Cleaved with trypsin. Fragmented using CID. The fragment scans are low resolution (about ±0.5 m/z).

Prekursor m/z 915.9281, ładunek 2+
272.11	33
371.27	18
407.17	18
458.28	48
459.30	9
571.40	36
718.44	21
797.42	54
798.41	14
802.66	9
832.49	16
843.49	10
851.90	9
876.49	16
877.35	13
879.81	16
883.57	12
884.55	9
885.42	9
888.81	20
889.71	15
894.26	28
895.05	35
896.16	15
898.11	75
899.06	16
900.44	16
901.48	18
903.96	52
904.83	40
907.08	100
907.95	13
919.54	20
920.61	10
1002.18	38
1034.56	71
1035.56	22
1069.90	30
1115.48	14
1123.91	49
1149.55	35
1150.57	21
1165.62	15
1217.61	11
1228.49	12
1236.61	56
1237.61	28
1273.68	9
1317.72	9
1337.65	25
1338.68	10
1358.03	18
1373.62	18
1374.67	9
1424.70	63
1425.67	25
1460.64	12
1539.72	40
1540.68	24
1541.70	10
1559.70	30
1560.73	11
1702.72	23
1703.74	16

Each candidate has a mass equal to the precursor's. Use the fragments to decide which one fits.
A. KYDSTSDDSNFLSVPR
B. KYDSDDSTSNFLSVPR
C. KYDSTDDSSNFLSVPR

Answer: A
b and y ions that find a matching peak: 20 for A, 16 for B and 17 for C.

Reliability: 99%
Matched peaks: y2 (272.11), y3 (371.27), b3 (407.17), y4 (458.28), y4 iso1 (459.30), y5 (571.40), y6 (718.44), b7 (797.42), b7 iso1 (798.41), y7 (832.49), y15(2+) (851.90), y8-H2O (901.48), parent-H2O(2+) (907.08), y8 (919.54), y8 iso1 (920.61), y9 (1034.56), y9 iso1 (1035.56), y10 (1149.55), y10 iso1 (1150.57), y11 (1236.61), y11 iso1 (1237.61), y12 (1337.65), y12 iso1 (1338.68), b12 (1373.62), b12 iso1 (1374.67), y13 (1424.70), y13 iso1 (1425.67), b13 (1460.64), y14 (1539.72), y14 iso1 (1540.68), b14 (1559.70), b14 iso1 (1560.73), y15 (1702.72), y15 iso1 (1703.74)